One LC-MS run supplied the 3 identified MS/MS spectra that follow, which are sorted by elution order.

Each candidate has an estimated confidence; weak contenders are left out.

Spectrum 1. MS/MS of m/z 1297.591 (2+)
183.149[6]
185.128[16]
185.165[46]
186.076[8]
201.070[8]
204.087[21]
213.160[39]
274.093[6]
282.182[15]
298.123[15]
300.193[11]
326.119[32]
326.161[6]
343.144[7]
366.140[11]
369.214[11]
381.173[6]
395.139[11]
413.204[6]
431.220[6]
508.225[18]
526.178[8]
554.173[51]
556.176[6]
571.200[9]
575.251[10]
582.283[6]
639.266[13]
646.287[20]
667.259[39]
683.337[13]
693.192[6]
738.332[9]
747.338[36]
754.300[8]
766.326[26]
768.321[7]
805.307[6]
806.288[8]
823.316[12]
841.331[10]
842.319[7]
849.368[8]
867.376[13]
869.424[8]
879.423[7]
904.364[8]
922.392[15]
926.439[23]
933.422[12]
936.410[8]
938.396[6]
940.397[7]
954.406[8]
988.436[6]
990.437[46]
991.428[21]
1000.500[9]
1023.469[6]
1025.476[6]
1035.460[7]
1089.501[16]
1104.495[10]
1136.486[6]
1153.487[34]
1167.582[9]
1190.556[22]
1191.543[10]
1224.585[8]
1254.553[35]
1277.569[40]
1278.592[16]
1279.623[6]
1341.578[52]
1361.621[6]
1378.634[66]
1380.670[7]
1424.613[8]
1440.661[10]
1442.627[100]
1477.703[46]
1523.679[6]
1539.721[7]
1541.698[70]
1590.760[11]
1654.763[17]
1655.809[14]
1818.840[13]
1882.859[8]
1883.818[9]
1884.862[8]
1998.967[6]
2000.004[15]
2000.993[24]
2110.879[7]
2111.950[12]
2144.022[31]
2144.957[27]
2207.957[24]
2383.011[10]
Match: LVSSPC[+125.0477]C[+125.0477]IVTSTYGWTANM[+15.9949]ER[+10.0083]
Probability: 90%
Taxon: Homo sapiens
Fragment matches:
  1442.627 y12
  1541.698 y13
  1378.634 y12-CH4SO
  1341.578 y11
  554.173 int. PC[+125.0477]C[+125.0477]
  185.165 a2
  1477.703 y13-CH4SO
  990.437 y8
  213.160 b2
  667.259 int. PC[+125.0477]C[+125.0477]I
  747.338 y6
  1254.553 y10
  1153.487 y9
  326.119 int. PC[+125.0477]
  766.326 int. PC[+125.0477]C[+125.0477]IV
  2207.957 y17
  926.439 y8-CH4SO
  1190.556 y10-CH4SO
  646.287 y5
  508.225 int. TYGW
  1654.763 y14
  185.128 y1
  1089.501 y9-CH4SO
  282.182 b3-H2O
  922.392 b7-H2O
  298.123 int. PC[+125.0477]-CO
  1818.840 y15-CH4SO
  867.376 int. PC[+125.0477]C[+125.0477]IVT
  683.337 y6-CH4SO
  933.422 y7
  369.214 b4-H2O
  300.193 b3
  575.251 y4
  1104.495 y17²⁺
  1424.613 y12-H2O
  1882.859 y15
  940.397 b7
  2110.879 y16
  1035.460 b8-H2O
  1523.679 y13-H2O
  1136.486 y9-NH3

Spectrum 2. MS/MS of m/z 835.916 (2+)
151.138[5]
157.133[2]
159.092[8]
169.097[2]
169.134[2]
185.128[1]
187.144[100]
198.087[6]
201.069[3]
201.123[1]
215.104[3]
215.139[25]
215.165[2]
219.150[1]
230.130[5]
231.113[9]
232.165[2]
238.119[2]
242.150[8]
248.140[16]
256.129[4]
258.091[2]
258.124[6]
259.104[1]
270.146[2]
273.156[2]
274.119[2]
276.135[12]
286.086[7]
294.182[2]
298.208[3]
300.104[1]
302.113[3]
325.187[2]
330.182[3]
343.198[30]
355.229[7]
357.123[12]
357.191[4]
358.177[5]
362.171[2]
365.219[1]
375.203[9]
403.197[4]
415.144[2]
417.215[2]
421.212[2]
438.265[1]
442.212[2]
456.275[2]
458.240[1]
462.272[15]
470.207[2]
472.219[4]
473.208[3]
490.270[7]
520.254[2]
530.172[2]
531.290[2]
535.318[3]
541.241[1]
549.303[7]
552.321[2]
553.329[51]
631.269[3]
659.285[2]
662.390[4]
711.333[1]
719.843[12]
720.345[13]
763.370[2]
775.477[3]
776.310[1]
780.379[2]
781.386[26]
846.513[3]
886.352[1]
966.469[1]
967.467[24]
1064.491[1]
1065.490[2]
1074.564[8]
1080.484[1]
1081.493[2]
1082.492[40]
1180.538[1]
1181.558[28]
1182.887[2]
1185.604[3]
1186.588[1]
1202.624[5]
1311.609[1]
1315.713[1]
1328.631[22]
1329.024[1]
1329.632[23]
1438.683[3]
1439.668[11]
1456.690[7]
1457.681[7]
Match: TIQFVDWC[+125.0477]PTGFK[+4.0251]
Probability: 90%
Fragment matches:
  187.144 a2
  553.329 y5
  1082.492 y8
  343.198 b3
  1181.558 y9
  781.386 y6
  215.139 b2
  967.467 y7
  1329.632 y10 isotope
  1328.631 y10
  248.140 int. QF-CO
  462.272 a4
  720.345 y11-H2O²⁺ isotope
  719.843 y11-H2O²⁺
  276.135 int. QF
  1439.668 y11-NH3
  375.203 int. QFV
  242.150 int. IQ
  159.092 immonium W
  490.270 b4
  355.229 y3
  1457.681 y11 isotope
  1456.690 y11
  151.138 y1
  256.129 int. PTG
  403.197 int. PTGF
  298.208 y2
  535.318 y5-H2O
  302.113 int. DW
  1438.683 y11-H2O
  215.104 int. VD
  456.275 y4
  238.119 int. PTG-H2O
  763.370 y6-H2O
  274.119 int. DW-CO
  415.144 int. WC[+125.0477]
  362.171 int. FVD
  530.172 int. DWC[+125.0477]
  325.187 b3-H2O
  1065.490 y8-H2O isotope
  1064.491 y8-H2O
  438.265 y4-H2O
  1311.609 y10-NH3

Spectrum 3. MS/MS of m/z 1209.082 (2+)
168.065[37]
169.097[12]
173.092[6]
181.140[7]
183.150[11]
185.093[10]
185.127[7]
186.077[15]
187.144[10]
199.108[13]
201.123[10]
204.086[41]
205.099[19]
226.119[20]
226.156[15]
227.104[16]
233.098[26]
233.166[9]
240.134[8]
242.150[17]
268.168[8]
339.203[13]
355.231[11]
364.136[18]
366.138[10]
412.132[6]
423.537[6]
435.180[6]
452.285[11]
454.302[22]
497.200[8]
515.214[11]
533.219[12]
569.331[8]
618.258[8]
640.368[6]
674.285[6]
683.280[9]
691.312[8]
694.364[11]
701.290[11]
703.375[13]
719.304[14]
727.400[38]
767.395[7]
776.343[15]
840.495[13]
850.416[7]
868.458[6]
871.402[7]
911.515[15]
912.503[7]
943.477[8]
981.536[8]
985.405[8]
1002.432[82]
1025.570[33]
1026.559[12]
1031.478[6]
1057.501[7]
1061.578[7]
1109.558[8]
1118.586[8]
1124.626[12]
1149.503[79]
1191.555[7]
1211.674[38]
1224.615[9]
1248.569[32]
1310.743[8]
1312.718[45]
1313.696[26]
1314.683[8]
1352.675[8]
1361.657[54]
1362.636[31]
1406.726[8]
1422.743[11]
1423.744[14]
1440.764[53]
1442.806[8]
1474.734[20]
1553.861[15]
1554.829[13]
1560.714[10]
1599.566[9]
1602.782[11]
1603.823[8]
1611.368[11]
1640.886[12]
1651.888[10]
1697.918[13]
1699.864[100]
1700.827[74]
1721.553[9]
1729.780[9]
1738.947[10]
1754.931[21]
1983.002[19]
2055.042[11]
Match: TMMAC[+125.0477]GGSIQTSVNALSADVLGR[+10.0083]
Probability: 90%
Taxon: Homo sapiens
Fragment matches:
  1440.764 y14
  1312.718 y13
  727.400 y7
  1211.674 y12
  1025.570 y10
  233.098 b2
  454.302 y4
  1754.931 y18
  205.099 a2
  1983.002 y19
  364.136 b3
  242.150 y2
  1553.861 y15
  911.515 y9
  1423.744 y14-NH3
  1697.918 y17
  840.495 y8
  1124.626 y11
  1640.886 y16
  355.231 y3
  1422.743 y14-H2O
  569.331 y5
  185.127 y1
  640.368 y6
  435.180 b4

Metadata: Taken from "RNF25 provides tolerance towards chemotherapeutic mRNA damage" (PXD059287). Sample origin: Homo sapiens. SILAC HAP1 lysates (RIPA, 500 mM NaCl, sonication) pooled 1:1:1, acetone precipitated, trypsin digested; diGly antibody or TiO2 enrichment, SCX fractionation, StageTips; nanoLC C18 55 cm, DDA top15 HCD on Orbitrap. Recorded for this sample: strain: HAP1; material: cells; dose: 5 µM; time: 4 hours; extract: diGly (ubiquitin remnant) peptide enrichment. Digestion protease: trypsin. Instrument used: Q Exactive Plus. Fragmentation used: HCD.